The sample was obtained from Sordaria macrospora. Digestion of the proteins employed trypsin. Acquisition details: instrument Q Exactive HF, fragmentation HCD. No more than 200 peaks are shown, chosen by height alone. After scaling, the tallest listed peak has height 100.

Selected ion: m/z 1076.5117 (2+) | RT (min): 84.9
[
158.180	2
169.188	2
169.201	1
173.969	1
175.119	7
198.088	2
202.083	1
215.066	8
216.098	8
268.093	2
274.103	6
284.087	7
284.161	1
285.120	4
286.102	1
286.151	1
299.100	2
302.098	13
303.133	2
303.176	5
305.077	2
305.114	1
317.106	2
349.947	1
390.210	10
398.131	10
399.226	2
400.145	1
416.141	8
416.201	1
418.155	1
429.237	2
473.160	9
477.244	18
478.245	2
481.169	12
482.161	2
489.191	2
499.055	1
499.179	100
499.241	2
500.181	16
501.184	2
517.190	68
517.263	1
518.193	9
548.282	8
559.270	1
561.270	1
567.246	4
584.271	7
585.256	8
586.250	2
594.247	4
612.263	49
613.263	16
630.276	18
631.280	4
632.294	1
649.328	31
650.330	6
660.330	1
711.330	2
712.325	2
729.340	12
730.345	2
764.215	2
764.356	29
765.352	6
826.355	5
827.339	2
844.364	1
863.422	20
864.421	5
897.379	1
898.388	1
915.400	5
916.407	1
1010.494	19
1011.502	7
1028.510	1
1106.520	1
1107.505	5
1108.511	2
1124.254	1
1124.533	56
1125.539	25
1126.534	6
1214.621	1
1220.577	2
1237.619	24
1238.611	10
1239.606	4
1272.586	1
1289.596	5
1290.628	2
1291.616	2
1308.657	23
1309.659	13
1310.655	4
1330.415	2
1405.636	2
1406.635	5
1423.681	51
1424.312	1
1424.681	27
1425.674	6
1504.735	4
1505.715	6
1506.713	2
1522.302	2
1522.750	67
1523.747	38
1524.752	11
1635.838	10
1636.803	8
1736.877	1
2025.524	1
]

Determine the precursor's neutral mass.
2151.009 Da [(m/z − 1.00728) × 2].

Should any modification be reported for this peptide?
Yes, modified as follows: acetylation on the N-terminus.

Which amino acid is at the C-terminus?
Arginine, written R.

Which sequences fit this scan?
(+42.01)-GDSNTIVDAINFVDTASSQR (prob. 99%)

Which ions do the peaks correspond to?
175.12 = y1 | 198.09 = internal-NT-H2O | 202.08 = internal-SN | 215.07 = b2 | 216.10 = internal-NT | 274.10 = a3 | 284.09 = b3-H2O | 285.12 = internal-SNT-H2O | 286.15 = y2-NH3 | 302.10 = b3 | 303.13 = internal-SNT | 303.18 = y2 | 390.21 = y3 | 398.13 = b4-H2O | 399.23 = internal-IVDA | 416.14 = b4 | 418.16 = internal-DSNT | 429.24 = internal-TIVD | 477.24 = y4 | 478.25 = y4 isotope | 489.19 = a5 | 499.18 = b5-H2O | 500.18 = b5-H2O isotope | 501.18 = b5-H2O 2nd isotope | 517.19 = b5 | 518.19 = b5 isotope | 548.28 = y5 | 612.26 = b6-H2O | 613.26 = b6-H2O isotope | 630.28 = b6 | 631.28 = b6 isotope | 632.29 = y6-NH3 | 649.33 = y6 | 650.33 = y6 isotope | 711.33 = b7-H2O | 729.34 = b7 | 730.35 = b7 isotope | 764.36 = y7 | 765.35 = y7 isotope | 826.36 = b8-H2O | 827.34 = b8-NH3 | 844.36 = b8 | 863.42 = y8 | 864.42 = y8 isotope | 915.40 = b9 | 916.41 = b9 isotope | 1010.49 = y9 | 1011.50 = y9 isotope | 1106.52 = y10-H2O | 1107.51 = y10-NH3 | 1108.51 = y10-NH3 isotope | 1124.53 = y10 | 1125.54 = y10 isotope | 1126.53 = y10 2nd isotope | 1220.58 = y11-NH3 | 1237.62 = y11 | 1272.59 = b12-NH3 | 1289.60 = b12 | 1308.66 = y12 | 1309.66 = y12 isotope | 1310.66 = y12 2nd isotope | 1423.68 = y13 | 1424.68 = y13 isotope | 1425.67 = y13 2nd isotope | 1504.74 = y14-H2O | 1505.72 = y14-NH3 | 1506.71 = y14-NH3 isotope | 1522.75 = y14 | 1523.75 = y14 isotope | 1524.75 = y14 2nd isotope | 1635.84 = y15 | 1736.88 = y16

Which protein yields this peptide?
FAD/NAD(P)-binding domain-containing protein (SMACR_05687, A0A8S8ZW16), residues 2 to 21.

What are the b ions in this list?
b2, b3, b4, b5, b6, b7, b8, b9 and b12.

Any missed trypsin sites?
None present.